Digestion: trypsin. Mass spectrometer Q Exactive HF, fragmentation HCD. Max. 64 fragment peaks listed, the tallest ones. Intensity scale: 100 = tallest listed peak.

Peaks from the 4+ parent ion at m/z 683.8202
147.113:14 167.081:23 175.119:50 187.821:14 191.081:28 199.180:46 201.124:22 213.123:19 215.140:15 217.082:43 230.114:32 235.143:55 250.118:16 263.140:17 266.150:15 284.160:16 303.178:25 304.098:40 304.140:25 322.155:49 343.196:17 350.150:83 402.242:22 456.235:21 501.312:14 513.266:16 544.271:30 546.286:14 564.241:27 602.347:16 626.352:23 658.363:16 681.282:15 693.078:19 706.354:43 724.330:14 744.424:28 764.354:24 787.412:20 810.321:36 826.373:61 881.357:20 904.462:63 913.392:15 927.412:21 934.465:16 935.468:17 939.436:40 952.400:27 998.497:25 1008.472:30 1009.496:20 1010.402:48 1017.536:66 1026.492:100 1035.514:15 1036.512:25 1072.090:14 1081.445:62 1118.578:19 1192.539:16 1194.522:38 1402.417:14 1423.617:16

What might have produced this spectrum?
- VYYREDLSPSVTQLAAEC(gsh)VQR (strong)

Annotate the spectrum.
ion	m/z
b(8)	1026.492
y(7)	1081.445
b(6)	826.373
a(2)	235.143
y(1)	175.119
y(6)	1010.402
y(8)	1194.522
y(4)	810.321
b(8)-H2O	1008.472
YRED internal	564.241
y(2)	303.178
a(8)	998.497
PSVTQL internal	626.352
y(3)	402.242
TQL internal	343.196
b(2)	263.140
PSV internal	284.160
PSVTQ internal	513.266
y(10)	1423.617
PSV-H2O internal	266.150

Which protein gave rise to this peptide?
Nidogen-1 (NID1, A6QNS6), residues 120 to 140.

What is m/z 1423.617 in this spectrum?
The ion y(10) gives the peak at m/z 1423.617; it corresponds to the last 10 residues (TQLAAECVQR), charge 1+.

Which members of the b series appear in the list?
b2, b6 and b8.

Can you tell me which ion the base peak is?
The ion b(8) gives the peak at m/z 1026.492; it corresponds to the first 8 residues (VYYREDLS), charge 1+.